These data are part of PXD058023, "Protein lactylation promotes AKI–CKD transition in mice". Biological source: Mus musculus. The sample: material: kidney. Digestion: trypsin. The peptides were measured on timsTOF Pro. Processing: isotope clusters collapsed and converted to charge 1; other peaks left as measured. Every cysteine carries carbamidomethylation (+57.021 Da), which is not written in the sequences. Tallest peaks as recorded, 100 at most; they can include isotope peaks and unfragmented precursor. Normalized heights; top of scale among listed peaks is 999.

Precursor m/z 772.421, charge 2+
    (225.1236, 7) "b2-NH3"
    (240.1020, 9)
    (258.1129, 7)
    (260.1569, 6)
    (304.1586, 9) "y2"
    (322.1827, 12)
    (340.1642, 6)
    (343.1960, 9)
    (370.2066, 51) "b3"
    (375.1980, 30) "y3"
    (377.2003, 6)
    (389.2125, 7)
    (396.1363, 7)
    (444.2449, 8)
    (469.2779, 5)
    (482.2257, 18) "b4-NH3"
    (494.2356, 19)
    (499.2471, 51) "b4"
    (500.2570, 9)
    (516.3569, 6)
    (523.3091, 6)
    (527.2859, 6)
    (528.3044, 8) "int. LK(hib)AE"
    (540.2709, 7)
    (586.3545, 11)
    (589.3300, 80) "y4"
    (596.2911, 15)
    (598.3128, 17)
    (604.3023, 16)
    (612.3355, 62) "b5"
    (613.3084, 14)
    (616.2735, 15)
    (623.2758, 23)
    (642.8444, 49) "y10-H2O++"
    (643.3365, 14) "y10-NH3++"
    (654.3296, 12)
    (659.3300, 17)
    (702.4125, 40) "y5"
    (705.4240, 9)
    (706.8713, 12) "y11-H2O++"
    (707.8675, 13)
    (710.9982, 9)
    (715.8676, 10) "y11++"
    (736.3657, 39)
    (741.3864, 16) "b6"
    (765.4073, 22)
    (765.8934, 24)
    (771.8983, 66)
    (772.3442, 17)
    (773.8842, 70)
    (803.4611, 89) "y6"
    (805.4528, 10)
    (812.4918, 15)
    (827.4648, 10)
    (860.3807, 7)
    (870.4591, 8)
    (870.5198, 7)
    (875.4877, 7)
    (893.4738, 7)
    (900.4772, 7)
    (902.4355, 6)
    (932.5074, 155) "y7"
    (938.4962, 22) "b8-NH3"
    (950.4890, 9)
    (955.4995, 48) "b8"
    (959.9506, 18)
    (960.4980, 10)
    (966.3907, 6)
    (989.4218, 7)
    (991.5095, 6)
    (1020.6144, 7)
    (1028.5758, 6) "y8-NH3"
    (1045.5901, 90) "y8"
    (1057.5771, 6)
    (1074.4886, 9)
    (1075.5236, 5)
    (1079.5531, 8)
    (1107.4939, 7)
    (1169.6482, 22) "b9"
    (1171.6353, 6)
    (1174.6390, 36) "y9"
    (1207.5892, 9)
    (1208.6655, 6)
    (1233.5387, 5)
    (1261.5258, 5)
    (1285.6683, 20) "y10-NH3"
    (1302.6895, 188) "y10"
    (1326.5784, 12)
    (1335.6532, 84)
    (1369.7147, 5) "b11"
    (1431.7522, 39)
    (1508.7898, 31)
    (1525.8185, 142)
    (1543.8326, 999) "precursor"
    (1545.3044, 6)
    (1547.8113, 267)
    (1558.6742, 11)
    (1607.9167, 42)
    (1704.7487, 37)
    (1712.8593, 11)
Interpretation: LQQEIETLK(hib)AER - good
PTMs: hydroxyisobutyrylation on K9 | Matched intensity: 60% | Source protein: Coiled-coil domain-containing protein 93 (Ccdc93, Q7TQK5) | Protein's organism: Mus musculus